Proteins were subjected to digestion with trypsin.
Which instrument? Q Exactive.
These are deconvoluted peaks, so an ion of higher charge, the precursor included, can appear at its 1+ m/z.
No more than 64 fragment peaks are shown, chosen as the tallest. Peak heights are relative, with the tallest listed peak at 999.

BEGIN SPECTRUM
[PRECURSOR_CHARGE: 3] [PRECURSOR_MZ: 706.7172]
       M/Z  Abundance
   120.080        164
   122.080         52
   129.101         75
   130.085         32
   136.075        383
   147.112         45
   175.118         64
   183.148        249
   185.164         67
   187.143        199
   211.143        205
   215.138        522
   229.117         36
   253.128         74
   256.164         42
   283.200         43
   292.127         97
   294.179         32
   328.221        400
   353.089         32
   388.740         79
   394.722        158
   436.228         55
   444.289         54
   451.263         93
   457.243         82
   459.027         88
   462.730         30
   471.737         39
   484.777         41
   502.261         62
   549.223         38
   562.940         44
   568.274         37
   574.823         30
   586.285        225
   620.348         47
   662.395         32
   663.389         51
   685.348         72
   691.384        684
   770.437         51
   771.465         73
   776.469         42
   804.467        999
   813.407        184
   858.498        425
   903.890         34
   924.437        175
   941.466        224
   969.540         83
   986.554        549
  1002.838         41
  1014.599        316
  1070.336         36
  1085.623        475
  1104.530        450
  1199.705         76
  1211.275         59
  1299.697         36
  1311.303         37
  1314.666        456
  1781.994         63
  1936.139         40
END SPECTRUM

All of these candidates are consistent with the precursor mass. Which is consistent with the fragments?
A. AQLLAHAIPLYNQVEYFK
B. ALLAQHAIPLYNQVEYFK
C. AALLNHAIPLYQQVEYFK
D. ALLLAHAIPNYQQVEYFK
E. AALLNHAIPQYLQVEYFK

The answer is AALLNHAIPLYQQVEYFK, option C.

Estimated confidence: secure, 99%
Fragment matches:
ion	m/z
y1	147.112
y2	294.179
y3	457.243
y4	586.285
y5	685.348
y6	813.407
y7	941.466
y8	1104.530
y10	1314.666
b3	256.164
b6	620.348
b7	691.384
b8	804.467
b9²⁺	451.263
b10	1014.599
y1-H2O	129.101
y1-NH3	130.085
y4-H2O	568.274
y7-NH3	924.437
a7	663.389
a8	776.469
IP-CO internal	183.148
IP internal	211.143
VE internal	229.117
YQ internal	292.127
LNHA internal	436.228
PLYQ internal	502.261
imm(F)	120.080
imm(Y)	136.075